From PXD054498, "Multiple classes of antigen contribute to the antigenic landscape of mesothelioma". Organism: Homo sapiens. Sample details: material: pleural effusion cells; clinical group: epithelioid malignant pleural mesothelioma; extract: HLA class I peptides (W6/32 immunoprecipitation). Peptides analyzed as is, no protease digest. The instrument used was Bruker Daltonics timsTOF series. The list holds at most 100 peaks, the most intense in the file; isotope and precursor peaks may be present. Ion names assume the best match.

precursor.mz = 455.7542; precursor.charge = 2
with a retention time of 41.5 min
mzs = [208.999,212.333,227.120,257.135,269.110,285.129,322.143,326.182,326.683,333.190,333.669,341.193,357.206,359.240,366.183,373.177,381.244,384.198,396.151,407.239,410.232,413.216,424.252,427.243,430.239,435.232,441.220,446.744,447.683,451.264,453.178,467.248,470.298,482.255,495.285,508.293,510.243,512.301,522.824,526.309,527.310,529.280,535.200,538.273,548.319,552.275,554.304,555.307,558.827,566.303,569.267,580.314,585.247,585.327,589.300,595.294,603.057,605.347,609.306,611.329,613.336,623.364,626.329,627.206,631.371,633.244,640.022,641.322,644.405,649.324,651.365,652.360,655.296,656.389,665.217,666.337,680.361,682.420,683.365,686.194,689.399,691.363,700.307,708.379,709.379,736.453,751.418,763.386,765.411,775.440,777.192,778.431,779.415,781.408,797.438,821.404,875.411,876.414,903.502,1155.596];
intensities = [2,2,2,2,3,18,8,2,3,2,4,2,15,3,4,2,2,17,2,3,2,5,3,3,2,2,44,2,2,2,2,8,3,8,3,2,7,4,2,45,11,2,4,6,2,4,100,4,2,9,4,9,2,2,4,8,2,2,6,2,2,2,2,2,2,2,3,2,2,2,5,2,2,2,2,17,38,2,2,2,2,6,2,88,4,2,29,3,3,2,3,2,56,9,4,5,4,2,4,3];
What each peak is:
y4 357.206
y5 +L 470.298
b2 +FH 285.129
b3 +V 384.198
b4 +G 441.220
b5 +L 554.304
b6 +P 651.365
b6++ 326.182
b7 +G 708.379
b8 +A 779.415
b3-H2O 366.183
a2 257.135
a5 526.309
a6 623.364
a8 751.418
prec-H2O++ 446.744
HVGL internal 407.239
a5 isotope 527.310
b5 isotope 555.307
b6 isotope 652.360
b7 isotope 709.379
Top hit: FHVGLPGAL (near certain)
Molecular formula: C44H67N11O10; Calculated monoisotopic mass: 909.5072 Da; Mass error: -14.7 ppm; Explained intensity: 60%; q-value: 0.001; Species: Homo sapiens; Precursor neutral mass: 909.494 Da